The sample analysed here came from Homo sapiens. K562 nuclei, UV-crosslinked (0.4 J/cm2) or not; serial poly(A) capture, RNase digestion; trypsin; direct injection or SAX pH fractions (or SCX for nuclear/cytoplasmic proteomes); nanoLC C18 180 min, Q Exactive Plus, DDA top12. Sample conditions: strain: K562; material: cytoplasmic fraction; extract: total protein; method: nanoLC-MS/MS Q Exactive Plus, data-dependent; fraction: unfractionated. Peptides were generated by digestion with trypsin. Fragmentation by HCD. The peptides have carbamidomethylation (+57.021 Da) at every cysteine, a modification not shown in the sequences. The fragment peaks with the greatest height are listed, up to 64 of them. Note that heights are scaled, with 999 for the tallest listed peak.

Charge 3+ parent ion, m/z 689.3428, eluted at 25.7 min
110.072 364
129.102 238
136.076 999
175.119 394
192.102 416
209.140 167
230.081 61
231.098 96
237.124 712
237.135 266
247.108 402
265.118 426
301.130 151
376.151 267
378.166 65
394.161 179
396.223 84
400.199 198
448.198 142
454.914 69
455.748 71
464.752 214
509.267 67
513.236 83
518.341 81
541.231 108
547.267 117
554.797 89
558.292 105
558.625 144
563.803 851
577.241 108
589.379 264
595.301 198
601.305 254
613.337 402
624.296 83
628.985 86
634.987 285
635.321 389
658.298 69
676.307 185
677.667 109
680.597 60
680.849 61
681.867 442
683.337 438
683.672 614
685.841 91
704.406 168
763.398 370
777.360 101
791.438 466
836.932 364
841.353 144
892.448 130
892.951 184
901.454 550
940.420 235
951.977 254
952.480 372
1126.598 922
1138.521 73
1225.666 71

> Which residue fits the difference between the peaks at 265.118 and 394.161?
The match is glutamate (E): gap 129.043, residue mass 129.043.

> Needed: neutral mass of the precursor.
M = (m/z − 1.00728) × 3 = 2065.007 Da.

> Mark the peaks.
{"y1 +R": 175.119, "y4 +SKK": 518.341, "y5 +A": 589.379, "y6 +D": 704.406, "y7 +S": 791.438, "y7++": 396.223, "y8++ +H": 464.752, "y10 +PT": 1126.598, "y10++": 563.803, "y11 +V": 1225.666, "y11++": 613.337, "y12++ +H": 681.867, "y13++ +Y": 763.398, "y14++ +F": 836.932, "y14+++": 558.292, "y15++ +E": 901.454, "y15+++": 601.305, "y16++ +T": 951.977, "y16+++": 634.987, "b2 +YT": 265.118, "b3 +E": 394.161, "b4 +F": 541.231, "b6 +YH": 841.353, "b7 +V": 940.420, "b9 +PT": 1138.521, "y8-H2O++": 455.748, "y10-H2O++": 554.797, "y15-H2O++": 892.448, "b2-H2O": 247.108, "b3-H2O": 376.151, "a2": 237.124, "a4": 513.236, "precursor-H2O+++": 683.337, "precursor-NH3+++": 683.672, "int(HV-CO)": 209.140, "int(TE)": 231.098, "int(HV)": 237.135, "int(YH)": 301.130, "int(TEF)": 378.166, "int(YHV)": 400.199, "int(FYH)": 448.198, "int(FYHV)": 547.267, "int(EFYH)": 577.241, "Imm-H": 110.072, "Imm-Y": 136.076, "y14+++ isotope": 558.625, "y16+++ isotope": 635.321, "y15-H2O++ isotope": 892.951, "y16++ isotope": 952.480}

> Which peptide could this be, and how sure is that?
YTEFYHVPTHSDASKKR 99%